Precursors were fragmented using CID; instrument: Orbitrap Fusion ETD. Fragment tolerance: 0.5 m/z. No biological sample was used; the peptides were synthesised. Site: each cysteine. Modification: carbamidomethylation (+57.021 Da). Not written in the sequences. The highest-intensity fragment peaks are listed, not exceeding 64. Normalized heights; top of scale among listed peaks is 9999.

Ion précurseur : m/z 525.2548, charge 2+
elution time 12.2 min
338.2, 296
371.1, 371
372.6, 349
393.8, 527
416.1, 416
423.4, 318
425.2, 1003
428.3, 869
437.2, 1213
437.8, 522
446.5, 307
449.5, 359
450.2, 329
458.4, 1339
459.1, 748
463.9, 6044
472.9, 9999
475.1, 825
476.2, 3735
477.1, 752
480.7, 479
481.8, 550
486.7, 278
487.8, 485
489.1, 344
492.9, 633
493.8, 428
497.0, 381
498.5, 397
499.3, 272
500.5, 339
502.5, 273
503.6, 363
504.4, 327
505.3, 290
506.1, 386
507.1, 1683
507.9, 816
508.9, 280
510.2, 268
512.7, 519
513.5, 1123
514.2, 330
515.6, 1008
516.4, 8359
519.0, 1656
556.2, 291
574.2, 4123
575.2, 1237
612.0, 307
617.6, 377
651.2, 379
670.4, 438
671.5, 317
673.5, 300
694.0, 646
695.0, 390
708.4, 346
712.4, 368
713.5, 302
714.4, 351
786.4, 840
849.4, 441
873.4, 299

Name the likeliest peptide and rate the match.
1. SLHHVPDSAS (almost certain)

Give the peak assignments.
- b3, 338.2
- y8++, 425.2
- b8++, 437.2
- b9++ or y9-H2O++, 472.9
- b4, 475.1
- y5, 476.2
- y5 iso1, 477.1
- precursor-H2O++, 516.4
- b5-H2O, 556.2
- b5, 574.2
- y6, 575.2
- y7, 712.4
- b7, 786.4
- y8, 849.4
- b8, 873.4